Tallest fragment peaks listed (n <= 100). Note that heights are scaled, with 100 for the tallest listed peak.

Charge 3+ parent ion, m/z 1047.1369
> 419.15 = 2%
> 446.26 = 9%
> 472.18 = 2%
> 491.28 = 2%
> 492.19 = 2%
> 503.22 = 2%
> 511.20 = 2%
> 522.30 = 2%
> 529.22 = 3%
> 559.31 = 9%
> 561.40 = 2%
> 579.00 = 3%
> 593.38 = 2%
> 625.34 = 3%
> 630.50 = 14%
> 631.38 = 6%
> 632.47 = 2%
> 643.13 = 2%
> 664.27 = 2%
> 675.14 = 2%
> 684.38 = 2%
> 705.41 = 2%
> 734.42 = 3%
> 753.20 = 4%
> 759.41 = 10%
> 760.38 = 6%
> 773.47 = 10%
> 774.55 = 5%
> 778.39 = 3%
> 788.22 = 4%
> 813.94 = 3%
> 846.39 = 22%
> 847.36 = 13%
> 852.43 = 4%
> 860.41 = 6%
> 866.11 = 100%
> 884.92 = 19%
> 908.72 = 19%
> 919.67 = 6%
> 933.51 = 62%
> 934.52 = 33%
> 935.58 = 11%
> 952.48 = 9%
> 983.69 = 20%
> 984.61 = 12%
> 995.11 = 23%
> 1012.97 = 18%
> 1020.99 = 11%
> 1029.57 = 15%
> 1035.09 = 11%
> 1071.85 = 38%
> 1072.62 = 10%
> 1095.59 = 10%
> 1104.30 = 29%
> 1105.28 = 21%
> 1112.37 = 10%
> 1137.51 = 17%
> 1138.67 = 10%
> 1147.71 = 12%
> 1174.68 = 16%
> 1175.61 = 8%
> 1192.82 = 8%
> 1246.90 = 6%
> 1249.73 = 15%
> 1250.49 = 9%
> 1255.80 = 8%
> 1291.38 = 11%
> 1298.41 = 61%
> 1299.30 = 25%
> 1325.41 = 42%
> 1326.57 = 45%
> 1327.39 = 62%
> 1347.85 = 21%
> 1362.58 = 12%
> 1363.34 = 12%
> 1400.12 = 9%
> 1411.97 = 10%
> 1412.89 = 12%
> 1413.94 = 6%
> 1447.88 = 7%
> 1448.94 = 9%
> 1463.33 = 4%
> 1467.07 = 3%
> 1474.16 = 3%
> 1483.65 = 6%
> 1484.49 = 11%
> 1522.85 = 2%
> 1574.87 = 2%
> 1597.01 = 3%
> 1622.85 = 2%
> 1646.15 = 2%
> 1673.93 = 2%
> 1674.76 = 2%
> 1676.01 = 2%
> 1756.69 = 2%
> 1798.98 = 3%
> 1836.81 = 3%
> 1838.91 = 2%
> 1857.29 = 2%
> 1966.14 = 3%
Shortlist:
  VDEFPLC[Carbamidomethyl]GH[Carbamidomethyl]MVSDEYEQLSSEALEAAR [low, 40%]
  VDEFPLC[Carbamidomethyl]GHMVSD[Carbamidomethyl]EYEQLSSEALEAAR [very low, 10%]
  VDEFPLC[Carbamidomethyl]GHMVSDE[Carbamidomethyl]YEQLSSEALEAAR [very low, 10%]
  VDEFPLC[Carbamidomethyl]GHM[Carbamidomethyl]VSDEYEQLSSEALEAAR [very low, 10%]
The peaks do not settle the modification site.
Ions assigned, taking the likeliest candidate:
- 933.51: y9
- 1325.41: y23^2
- 934.52: y9+i
- 1104.30: b18^2
- 846.39: y8
- 1347.85: b23^2
- 983.69: b16^2
- 1174.68: y11
- 1029.57: y10-17
- 630.50: y6
- 847.36: y8+i
- 1147.71: b19^2
- 1291.38: b22^2
- 1411.97: b24^2
- 759.41: y7
- 1112.37: b9
- 559.31: y5
- 446.26: y4
- 1255.80: b21^2
- 1175.61: y11+i
- 1447.88: b25^2
- 760.38: y7+i
- 631.38: y6+i
- 1463.33: y25^2
- 813.94: y21^3
- 1474.16: b26-18^2
- 1836.81: b15
- 1673.93: b14
- 1674.76: b14+i
- 491.28: b4

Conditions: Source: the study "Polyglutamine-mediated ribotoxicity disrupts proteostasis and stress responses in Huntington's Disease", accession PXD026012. Species in the dataset: Homo sapiens and Mus musculus. Polysome or detergent-resistant aggregate proteins precipitated with methanol-chloroform, reduced, alkylated and trypsin digested in urea. Peptides were separated by nanoLC on a C18 EASY-Spray column and analysed by data-dependent MS/MS on a Q Exactive Plus or Orbitrap Elite. Experimental condition: method: CID, ion trap MS/MS peak list (MaxQuant). Enzyme: trypsin. Low-resolution MS/MS; allow 0.5 m/z on fragment masses.